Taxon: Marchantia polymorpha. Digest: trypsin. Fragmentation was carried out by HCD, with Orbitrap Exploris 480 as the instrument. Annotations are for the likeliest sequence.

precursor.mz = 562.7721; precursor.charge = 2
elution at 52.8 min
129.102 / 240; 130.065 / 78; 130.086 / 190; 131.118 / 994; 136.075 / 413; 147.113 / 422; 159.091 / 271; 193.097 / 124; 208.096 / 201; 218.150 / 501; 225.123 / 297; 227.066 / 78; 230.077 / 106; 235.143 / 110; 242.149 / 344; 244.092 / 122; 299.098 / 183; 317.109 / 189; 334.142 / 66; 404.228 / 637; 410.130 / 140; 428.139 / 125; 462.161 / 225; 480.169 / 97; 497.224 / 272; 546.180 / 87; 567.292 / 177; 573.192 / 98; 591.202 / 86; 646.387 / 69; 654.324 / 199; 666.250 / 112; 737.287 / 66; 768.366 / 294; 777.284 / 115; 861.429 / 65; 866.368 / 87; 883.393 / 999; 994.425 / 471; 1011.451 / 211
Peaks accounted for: 129.10 is y1-H2O | 130.09 is y1-NH3 | 136.08 is imm(Y) | 147.11 is y1 | 159.09 is imm(W) | 218.15 is y2 | 225.12 is b2-NH3 | 230.08 is int. DN | 242.15 is b2 | 244.09 is int. QD | 299.10 is int. DNS-H2O | 317.11 is int. DNS | 404.23 is y3 | 480.17 is int. DNSY | 497.22 is y8-H2O++ | 567.29 is y4 | 654.32 is y5 | 768.37 is y6 | 866.37 is y7-NH3 | 883.39 is y7 | 994.43 is y8-NH3 | 1011.45 is y8
Best match: LQDNSYWAK
P(correct): 99%
PTMs: none; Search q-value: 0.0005; Measured neutral mass: 1123.530 Da; Order not shown by the fragments: none